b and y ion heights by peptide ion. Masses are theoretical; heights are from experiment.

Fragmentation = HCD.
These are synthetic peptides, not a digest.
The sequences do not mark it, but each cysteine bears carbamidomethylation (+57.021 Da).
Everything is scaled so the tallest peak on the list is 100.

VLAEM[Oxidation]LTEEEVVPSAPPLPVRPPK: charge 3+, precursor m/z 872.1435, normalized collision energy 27
147.113 1 y1
213.160 21 b2
244.166 1 y2
284.197 7 b3
341.218 4 y3
347.224 3 y6(2+)
403.766 1 y7(2+)
413.239 4 b4
452.292 3 y8(2+)
497.319 2 y4
500.819 100 y9(2+)
536.337 6 y10(2+)
560.275 5 b5
579.853 1 y11(2+)
628.380 60 y12(2+)
673.359 6 b6
677.914 9 y13(2+)
693.441 18 y6
727.448 2 y14(2+)
774.407 3 b7
791.969 3 y15(2+)
806.525 2 y7
856.491 7 y16(2+)
921.012 6 y17(2+)
971.536 17 y18(2+)
1000.630 52 y9
1028.078 9 y19(2+)
1032.492 6 b9
1071.667 2 y10
1101.596 9 y20(2+)
1158.699 3 y11
1161.534 19 b10
1166.117 8 y21(2+)
1201.635 21 y22(2+)
1255.752 37 y12
1258.177 1 y23(2+)
1260.603 14 b11
1354.821 2 y13
1359.671 8 b12
1582.932 1 y15
1614.793 1 b15

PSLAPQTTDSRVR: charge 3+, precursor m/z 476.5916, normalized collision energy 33
175.119 13 y1
185.092 22 b2
259.164 13 y4(2+)
274.187 2 y2
298.176 11 b3
369.213 6 b4
417.725 1 y7(2+)
481.754 4 y8(2+)
517.320 11 y4
530.281 100 y9(2+)
565.799 47 y10(2+)
622.341 43 y11(2+)
665.857 100 y12(2+)
834.443 3 y7
1059.554 3 y9

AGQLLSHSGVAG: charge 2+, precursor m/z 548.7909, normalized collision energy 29
129.066 19 b2
147.076 100 y2
246.145 4 y3
257.124 93 b3
370.208 28 b4
390.198 3 y5
420.732 2 y9(2+)
426.222 14 b9(2+)
475.756 35 b10(2+)
483.293 9 b5
484.762 5 y10(2+)
511.275 7 b11(2+)
513.272 2 y11(2+)
527.257 14 y6
570.325 3 b6
614.289 48 y7
707.383 7 b7
727.373 61 y8
794.416 6 b8
840.457 51 y9
851.437 64 b9
950.505 97 b10
968.516 2 y10
1025.537 4 y11